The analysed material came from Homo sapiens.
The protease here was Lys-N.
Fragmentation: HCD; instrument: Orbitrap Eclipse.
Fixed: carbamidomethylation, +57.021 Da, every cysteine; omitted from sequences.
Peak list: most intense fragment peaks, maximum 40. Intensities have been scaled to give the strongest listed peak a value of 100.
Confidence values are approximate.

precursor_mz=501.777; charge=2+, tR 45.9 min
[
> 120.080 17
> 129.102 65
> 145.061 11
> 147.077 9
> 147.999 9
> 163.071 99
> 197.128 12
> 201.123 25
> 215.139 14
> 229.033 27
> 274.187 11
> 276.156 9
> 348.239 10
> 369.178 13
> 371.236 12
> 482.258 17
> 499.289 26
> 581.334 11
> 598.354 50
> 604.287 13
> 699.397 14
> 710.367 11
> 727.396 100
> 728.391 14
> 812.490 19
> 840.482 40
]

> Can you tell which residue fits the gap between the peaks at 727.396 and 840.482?
The separation is 113.086, consistent with leucine or isoleucine (L/I) at residue mass 113.084.

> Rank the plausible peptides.
KELQVELSG
Estimated confidence: 0.99
Other contenders: none close

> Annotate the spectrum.
y2-H2O (145.061); y2 (163.071); int. LS (201.123); y3 (276.156); b4-NH3 (482.258); b4 (499.289); b5-NH3 (581.334); b5 (598.354); b6-NH3 (710.367); b6 (727.396); y7-NH3 (728.391); a7 (812.490); b7 (840.482)

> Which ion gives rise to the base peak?
The peak at m/z 727.396 is b6: the first 6 residues (KELQVE), charge 1+.

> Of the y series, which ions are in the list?
y2 and y3.

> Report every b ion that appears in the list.
b4, b5, b6 and b7.

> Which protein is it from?
Stathmin-2 (STMN2, Q93045), residues 171 to 179.